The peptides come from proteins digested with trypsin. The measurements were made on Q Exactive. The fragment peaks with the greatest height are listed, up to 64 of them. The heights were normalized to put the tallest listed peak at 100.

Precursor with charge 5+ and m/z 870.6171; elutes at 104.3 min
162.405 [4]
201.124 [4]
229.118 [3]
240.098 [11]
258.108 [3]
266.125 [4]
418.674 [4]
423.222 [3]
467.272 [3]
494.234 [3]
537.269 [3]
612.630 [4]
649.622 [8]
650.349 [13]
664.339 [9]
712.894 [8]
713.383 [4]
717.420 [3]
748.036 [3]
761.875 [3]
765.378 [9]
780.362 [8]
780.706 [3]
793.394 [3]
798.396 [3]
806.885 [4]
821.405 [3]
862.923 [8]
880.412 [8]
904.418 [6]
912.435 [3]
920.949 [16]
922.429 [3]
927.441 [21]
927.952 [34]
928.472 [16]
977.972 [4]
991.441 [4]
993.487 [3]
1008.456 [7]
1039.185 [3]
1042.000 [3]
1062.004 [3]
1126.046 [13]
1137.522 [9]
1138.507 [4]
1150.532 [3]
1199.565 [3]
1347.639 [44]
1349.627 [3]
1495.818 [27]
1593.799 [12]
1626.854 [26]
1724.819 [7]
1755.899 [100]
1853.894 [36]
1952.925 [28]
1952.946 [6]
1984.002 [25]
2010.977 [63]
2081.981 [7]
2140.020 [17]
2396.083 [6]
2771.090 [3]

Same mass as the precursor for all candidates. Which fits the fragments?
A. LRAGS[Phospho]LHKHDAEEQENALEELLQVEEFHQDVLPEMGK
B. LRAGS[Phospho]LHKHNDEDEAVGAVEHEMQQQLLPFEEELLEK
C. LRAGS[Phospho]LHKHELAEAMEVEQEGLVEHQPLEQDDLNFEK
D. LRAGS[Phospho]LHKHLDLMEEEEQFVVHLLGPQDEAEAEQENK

Candidate C. Ion matches (b and y): 0 for A, 0 for B, 22 for C and 1 for D.

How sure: very strong, 99%
Peak assignments: {"201.124": "EV-CO internal", "229.118": "EV internal", "240.098": "EQ-H2O internal", "258.108": "EQ internal", "266.125": "HQ internal", "423.222": "y3", "467.272": "b5-H3PO4", "494.234": "VEHQ internal", "537.269": "y4", "650.349": "y5", "712.894": "b13-H3PO4²⁺", "717.420": "b7-H3PO4", "761.875": "b13²⁺", "765.378": "y6", "780.362": "b20³⁺", "806.885": "y13²⁺", "862.923": "b15²⁺", "880.412": "y7", "912.435": "y15-NH3²⁺", "920.949": "y15²⁺", "927.441": "b16²⁺", "991.441": "y8-NH3", "1008.456": "y8", "1062.004": "y18-NH3²⁺", "1126.046": "y19-NH3²⁺", "1137.522": "y9", "1347.639": "y11", "1495.818": "b14-H3PO4", "1593.799": "b14", "1626.854": "b15-H3PO4", "1724.819": "b15", "1755.899": "b16-H3PO4", "1853.894": "b16", "1952.946": "b17", "1984.002": "b18-H3PO4", "2010.977": "y17", "2081.981": "b18", "2140.020": "y18", "2396.083": "b21"}